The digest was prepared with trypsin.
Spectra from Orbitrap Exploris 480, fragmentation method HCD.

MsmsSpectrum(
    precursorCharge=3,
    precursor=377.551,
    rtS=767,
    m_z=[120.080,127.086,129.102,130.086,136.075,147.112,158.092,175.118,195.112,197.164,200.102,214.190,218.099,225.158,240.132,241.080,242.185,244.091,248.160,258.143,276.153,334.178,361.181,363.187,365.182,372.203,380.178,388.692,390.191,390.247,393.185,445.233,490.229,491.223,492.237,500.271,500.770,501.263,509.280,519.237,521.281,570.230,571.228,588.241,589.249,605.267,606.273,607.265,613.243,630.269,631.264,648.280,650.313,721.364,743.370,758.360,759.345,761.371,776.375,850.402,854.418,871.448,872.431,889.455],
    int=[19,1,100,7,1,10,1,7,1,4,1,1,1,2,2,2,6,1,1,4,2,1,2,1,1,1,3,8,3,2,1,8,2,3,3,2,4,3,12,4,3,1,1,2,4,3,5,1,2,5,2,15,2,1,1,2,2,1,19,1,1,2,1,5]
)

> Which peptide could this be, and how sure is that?
- LKIKEENEK, 0.99

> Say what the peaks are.
129.102 y1-18 | 130.086 y1-17 | 147.112 y1 | 214.190 a2 | 225.158 b2-17 | 242.185 b2 | 258.143 y2-18 | 276.153 y2 | 380.178 y6-17^2 | 388.692 y6^2 | 445.233 y7^2 | 500.271 y8-18^2 | 500.770 y8-17^2 | 509.280 y8^2 | 519.237 y4 | 630.269 y5-18 | 648.280 y5 | 758.360 y6-18 | 759.345 y6-17 | 776.375 y6 | 871.448 y7-18 | 872.431 y7-17 | 889.455 y7